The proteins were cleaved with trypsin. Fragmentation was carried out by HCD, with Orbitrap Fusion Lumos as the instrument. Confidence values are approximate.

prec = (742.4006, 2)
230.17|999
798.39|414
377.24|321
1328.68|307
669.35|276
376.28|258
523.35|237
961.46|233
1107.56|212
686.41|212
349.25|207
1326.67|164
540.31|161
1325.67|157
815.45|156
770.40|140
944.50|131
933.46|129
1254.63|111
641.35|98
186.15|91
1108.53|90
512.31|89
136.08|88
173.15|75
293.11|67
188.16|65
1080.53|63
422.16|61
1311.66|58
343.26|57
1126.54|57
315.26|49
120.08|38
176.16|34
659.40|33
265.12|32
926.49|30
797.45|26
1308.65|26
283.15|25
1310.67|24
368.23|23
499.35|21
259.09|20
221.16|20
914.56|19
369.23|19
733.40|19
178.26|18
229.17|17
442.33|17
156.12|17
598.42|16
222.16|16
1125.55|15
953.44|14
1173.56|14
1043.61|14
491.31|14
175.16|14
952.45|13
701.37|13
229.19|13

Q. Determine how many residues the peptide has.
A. Length: 7 residues.

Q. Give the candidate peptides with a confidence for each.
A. [TMT6plex]-FYEEYFK[TMT6plex] [secure]

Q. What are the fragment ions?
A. y1 376.28 | y2 523.35 | y3 686.41 | y4 815.45 | y5 944.50 | y6 1107.56 | b1 377.24 | b2 540.31 | b3 669.35 | b4 798.39 | b5 961.46 | b6 1108.53 | y4-H2O 797.45 | y5-H2O 926.49 | a1 349.25 | a2 512.31 | a3 641.35 | a4 770.40 | a5 933.46 | a6 1080.53 | precursor-H2O++ 733.40 | int(EE) 259.09 | int(YE-CO) 265.12 | int(YE) 293.11 | int(YEE) 422.16 | immonium F 120.08 | immonium Y 136.08 | tag ion 230.17

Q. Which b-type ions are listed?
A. b1, b2, b3, b4, b5 and b6.

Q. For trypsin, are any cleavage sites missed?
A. Zero missed sites.

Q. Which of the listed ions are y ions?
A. y1, y2, y3, y4, y5 and y6.